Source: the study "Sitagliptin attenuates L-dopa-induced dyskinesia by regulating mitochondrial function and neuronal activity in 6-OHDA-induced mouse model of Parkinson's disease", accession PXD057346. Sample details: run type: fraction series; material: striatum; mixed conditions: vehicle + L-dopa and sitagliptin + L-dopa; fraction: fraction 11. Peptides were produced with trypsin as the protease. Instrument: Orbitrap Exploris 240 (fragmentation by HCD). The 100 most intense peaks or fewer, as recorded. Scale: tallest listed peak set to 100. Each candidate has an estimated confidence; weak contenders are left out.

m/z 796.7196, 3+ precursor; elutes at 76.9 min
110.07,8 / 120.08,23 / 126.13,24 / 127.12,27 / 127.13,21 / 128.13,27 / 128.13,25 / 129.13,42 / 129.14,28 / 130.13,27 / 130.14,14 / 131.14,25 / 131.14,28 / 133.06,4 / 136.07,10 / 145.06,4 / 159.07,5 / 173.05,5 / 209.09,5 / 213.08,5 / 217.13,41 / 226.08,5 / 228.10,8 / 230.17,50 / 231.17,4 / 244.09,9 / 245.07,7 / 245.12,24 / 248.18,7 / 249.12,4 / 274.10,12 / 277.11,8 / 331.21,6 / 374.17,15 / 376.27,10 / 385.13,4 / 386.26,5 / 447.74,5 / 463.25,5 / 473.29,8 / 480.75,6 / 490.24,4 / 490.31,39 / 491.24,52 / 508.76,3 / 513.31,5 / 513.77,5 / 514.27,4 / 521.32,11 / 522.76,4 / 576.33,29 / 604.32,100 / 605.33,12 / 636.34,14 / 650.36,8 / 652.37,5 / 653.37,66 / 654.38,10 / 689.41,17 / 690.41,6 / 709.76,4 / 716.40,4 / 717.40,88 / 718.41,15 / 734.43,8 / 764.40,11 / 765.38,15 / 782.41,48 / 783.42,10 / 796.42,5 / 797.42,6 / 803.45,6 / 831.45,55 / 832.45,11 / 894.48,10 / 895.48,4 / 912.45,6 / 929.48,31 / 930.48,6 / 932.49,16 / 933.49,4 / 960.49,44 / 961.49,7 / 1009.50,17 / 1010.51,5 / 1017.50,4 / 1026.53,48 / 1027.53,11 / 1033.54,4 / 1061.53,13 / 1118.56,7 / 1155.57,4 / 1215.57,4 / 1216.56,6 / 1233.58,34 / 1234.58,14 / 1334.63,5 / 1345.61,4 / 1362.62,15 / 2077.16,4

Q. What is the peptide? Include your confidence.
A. [TMT6plex]-TC[Carbamidomethyl]LLNETGDEPFQ[Deamidated]YK[TMT6plex]N
Est. probability: 99%

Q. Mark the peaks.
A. immonium F 120.08; tag reporter 126.13; tag reporter 127.12; tag reporter 127.13; tag reporter 128.13; tag reporter 128.13; tag reporter 129.13; tag reporter 129.14; tag reporter 130.13; tag reporter 130.14; tag reporter 131.14; tag reporter 131.14; y1 133.06; immonium Y 136.07; internal GD-CO 145.06; internal TG 159.07; internal GD 173.05; internal PF-CO 217.13; internal NE-H2O 226.08; tag ion 230.17; tag ion isotope 231.17; internal NE 244.09; internal DE 245.07; internal PF 245.12; internal FQ[Deamidated]-CO 249.12; internal TGD 274.10; internal FQ[Deamidated] 277.11; b1 331.21; internal EPF 374.17; a2 463.25; y2-NH3 473.29; y2 490.31; b2 491.24; y6++ 513.77; y6++ isotope 514.27; internal YK[TMT6plex] 521.32; a3 576.33; b3 604.32; b3 isotope 605.33; y3-NH3 636.34; internal Q[Deamidated]YK[TMT6plex] 650.36; y3 653.37; y3 isotope 654.38; a4 689.41; a4 isotope 690.41; b4 717.40; b4 isotope 718.41; y4-H2O 764.40; y4-NH3 765.38; y4 782.41; y4 isotope 783.42; internal FQ[Deamidated]YK[TMT6plex] 797.42; a5 803.45; b5 831.45; b5 isotope 832.45; internal PFQ[Deamidated]YK[TMT6plex] 894.48; internal PFQ[Deamidated]YK[TMT6plex] isotope 895.48; y5-NH3 912.45; y5 929.48; y5 isotope 930.48; a6 932.49; a6 isotope 933.49; b6 960.49; b6 isotope 961.49; y6-NH3 1009.50; y6-NH3 isotope 1010.51; y6 1026.53; y6 isotope 1027.53; a7 1033.54; b7 1061.53; b8 1118.56; y7 1155.57; b9-H2O 1215.57; b9-NH3 1216.56; b9 1233.58; b9 isotope 1234.58; a10 1334.63; b10 1362.62

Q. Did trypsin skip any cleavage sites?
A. Missed sites: 1, after K15.

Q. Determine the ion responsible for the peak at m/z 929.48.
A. The peak at m/z 929.48 is the ion y5, which here means the last 5 residues (FQYKN), charge 1+.

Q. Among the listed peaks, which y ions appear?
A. y1, y2, y3, y4, y5, y6 and y7.

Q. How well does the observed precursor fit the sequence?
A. By calculation the m/z is 796.7313, which means an error of -14.7 ppm.